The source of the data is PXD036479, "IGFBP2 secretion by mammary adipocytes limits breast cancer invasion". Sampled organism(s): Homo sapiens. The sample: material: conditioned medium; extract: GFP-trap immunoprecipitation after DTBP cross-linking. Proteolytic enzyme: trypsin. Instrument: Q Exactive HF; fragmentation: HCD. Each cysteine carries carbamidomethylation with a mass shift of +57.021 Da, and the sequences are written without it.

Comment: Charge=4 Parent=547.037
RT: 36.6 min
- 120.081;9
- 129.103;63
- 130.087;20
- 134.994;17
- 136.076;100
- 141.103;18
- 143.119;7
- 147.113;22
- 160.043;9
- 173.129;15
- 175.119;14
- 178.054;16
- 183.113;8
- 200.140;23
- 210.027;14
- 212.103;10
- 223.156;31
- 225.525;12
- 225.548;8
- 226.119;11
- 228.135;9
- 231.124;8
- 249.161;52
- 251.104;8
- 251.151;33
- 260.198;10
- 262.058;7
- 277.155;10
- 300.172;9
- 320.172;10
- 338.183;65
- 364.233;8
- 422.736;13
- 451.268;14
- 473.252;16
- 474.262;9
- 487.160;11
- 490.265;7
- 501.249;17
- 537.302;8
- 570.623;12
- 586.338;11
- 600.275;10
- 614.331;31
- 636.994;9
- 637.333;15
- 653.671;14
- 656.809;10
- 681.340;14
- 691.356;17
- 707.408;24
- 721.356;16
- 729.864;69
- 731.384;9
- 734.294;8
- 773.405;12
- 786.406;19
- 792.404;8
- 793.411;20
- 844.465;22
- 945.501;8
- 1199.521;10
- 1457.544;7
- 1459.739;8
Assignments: {"y1 +K": 147.113, "y2 +L": 260.198, "y4 +YN": 537.302, "y6 +GL": 707.408, "y7 +H": 844.465, "y7++": 422.736, "y11++": 681.340, "y12++ +P": 729.864, "y13++ +I": 786.406, "y16+++ +SLH": 636.994, "y17+++ +Y": 691.356, "b2 +LY": 277.155, "b5 +SLH": 614.331, "y1-H2O": 129.103, "y1-NH3": 130.087, "y12-NH3++": 721.356, "a2": 249.161, "a5": 586.338, "int(NL-CO)": 200.140, "int(PN)": 212.103, "int(LH-CO)": 223.156, "int(NL)": 228.135, "int(YS)": 251.104, "int(LH)": 251.151, "int(SLH-H2O)": 320.172, "int(SLH)": 338.183, "int(LHI)": 364.233, "int(SLHI)": 451.268, "int(PNCD)": 487.160, "int(YSLH)": 501.249, "immonium Y": 136.076, "y16+++ isotope": 637.333}
ID: LYSLHIPNCDKHGLYNLK (confidence 99%)
PTMs: only the fixed ones
Monoisotopic mass: 2184.1150 Da
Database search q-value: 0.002
Protein match: Insulin-like growth factor-binding protein 2 (IGFBP2, P18065)
Position in protein: 253-270
Neutral mass: 2184.119 Da
Order not shown by the fragments: S3-H5, N8-K11, G13-L14, Y15-N16